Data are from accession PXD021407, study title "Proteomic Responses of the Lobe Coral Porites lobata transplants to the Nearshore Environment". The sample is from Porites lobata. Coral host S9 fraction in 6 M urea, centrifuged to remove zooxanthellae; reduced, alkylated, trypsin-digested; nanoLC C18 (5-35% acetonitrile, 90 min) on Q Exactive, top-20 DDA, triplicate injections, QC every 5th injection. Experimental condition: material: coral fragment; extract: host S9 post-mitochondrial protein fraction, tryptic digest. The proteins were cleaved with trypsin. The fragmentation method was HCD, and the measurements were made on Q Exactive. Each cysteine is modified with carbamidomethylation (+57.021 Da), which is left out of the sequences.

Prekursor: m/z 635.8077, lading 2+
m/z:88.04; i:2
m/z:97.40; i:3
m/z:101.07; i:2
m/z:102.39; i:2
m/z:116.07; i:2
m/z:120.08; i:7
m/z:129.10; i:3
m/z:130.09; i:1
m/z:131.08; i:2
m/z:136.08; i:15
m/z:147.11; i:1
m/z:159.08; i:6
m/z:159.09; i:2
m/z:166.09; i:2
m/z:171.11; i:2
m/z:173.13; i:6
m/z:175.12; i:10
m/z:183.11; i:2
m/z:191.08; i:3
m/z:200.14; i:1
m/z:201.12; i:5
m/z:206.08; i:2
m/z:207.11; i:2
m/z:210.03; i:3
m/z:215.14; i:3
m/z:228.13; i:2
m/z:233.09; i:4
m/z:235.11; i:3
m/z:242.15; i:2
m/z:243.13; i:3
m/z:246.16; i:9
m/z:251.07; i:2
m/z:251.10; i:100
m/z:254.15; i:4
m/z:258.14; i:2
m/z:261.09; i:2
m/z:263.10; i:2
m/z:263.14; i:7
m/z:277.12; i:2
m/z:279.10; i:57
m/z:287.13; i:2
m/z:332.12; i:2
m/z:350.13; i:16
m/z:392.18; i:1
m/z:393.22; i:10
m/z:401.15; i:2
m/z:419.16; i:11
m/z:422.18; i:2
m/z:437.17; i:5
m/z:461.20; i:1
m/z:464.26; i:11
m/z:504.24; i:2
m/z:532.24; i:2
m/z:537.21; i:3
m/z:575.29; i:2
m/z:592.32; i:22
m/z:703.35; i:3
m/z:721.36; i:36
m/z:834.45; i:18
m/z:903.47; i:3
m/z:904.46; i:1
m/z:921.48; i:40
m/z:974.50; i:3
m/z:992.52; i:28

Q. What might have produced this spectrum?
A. DYASLEQAFAR
How sure: 99%

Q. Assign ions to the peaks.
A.
| m/z | ion |
|---|---|
| 175.12 | y1 +R |
| 246.16 | y2 +A |
| 393.22 | y3 +F |
| 464.26 | y4 +A |
| 592.32 | y5 +Q |
| 721.36 | y6 +E |
| 834.45 | y7 +L |
| 921.48 | y8 +S |
| 992.52 | y9 +A |
| 279.10 | b2 +DY |
| 350.13 | b3 +A |
| 437.17 | b4 +S |
| 575.29 | y5-NH3 |
| 703.35 | y6-H2O |
| 903.47 | y8-H2O |
| 904.46 | y8-NH3 |
| 974.50 | y9-H2O |
| 261.09 | b2-H2O |
| 332.12 | b3-H2O |
| 419.16 | b4-H2O |
| 532.24 | b5-H2O |
| 88.04 | a1 |
| 251.10 | a2 |
| 131.08 | internal AS-CO |
| 159.08 | internal AS |
| 173.13 | internal SL-CO |
| 183.11 | internal SL-H2O |
| 201.12 | internal SL |
| 207.11 | internal YA-CO |
| 215.14 | internal LE-CO |
| 235.11 | internal YA |
| 243.13 | internal LE |
| 101.07 | immonium Q |
| 120.08 | immonium F |
| 136.08 | immonium Y |

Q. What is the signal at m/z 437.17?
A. It is b4 at m/z 437.17: the first 4 residues (DYAS), charge 1+.

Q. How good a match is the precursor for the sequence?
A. Expected m/z 635.8068; deviation +1.5 ppm.